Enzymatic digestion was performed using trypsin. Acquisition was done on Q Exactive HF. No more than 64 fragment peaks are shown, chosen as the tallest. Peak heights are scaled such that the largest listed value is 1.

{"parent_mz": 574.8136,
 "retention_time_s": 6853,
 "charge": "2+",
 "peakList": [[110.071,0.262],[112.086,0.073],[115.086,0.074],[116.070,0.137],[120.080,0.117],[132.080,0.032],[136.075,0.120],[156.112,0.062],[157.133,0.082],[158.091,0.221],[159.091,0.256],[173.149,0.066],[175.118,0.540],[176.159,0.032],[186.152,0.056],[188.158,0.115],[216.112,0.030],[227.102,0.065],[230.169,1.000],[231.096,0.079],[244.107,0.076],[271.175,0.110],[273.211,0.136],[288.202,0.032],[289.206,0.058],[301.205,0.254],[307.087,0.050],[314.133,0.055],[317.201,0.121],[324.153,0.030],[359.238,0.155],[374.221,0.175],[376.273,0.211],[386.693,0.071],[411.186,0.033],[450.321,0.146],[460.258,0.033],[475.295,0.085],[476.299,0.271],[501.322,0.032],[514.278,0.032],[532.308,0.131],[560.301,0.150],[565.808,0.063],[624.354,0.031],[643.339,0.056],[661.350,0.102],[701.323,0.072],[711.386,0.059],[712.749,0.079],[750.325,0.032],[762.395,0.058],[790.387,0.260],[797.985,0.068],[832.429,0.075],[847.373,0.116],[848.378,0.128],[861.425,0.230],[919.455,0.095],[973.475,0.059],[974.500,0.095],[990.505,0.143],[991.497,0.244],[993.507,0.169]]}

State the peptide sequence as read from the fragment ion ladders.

From precursor m/z 574.8136 and charge 2+, the neutral mass comes to 1147.613 Da.

y ions: C-terminus first, starting mass water plus a proton (19.018):
y1 175.118: +156.100 = R
y2 288.202: +113.084 = L/I
y3 359.238: +71.036 = A
y? 832.429: +473.191 = an open gap
What remains between the final y ion and the whole peptide (MH+)? 316.19 = S with the terminal +229.16

Stepping through the b ions from the N-terminus, beginning from a proton (1.007):
b1 317.201: +316.194 = S with the terminal +229.16
b2 374.221: +57.020 = G
b3 560.301: +186.080 = W
b4 661.350: +101.049 = T
b5 790.387: +129.037 = E
b6 861.425: +71.038 = A
b7 974.500: +113.075 = L/I
Delta mass, final b ion to full peptide (MH+ minus water): 156.11 = R

Answer: the peptide is [TMT6plex]-SGWTEALR, with calculated mass 1147.619 Da. Note that the steps do not separate L from I.

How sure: firm, 99%
Fragment assignments: 112.086 -> immonium R-NH3 | 158.091 -> y1-NH3 | 159.091 -> immonium W | 175.118 -> y1 | 230.169 -> cleaved tag | 271.175 -> y2-NH3 | 288.202 -> y2 | 289.206 -> a1 | 317.201 -> b1 | 359.238 -> y3 | 374.221 -> b2 | 532.308 -> a3 | 560.301 -> b3 | 565.808 -> precursor-H2O++ | 643.339 -> b4-H2O | 661.350 -> b4 | 762.395 -> a5 | 790.387 -> b5 | 832.429 -> y7 | 861.425 -> b6 | 974.500 -> b7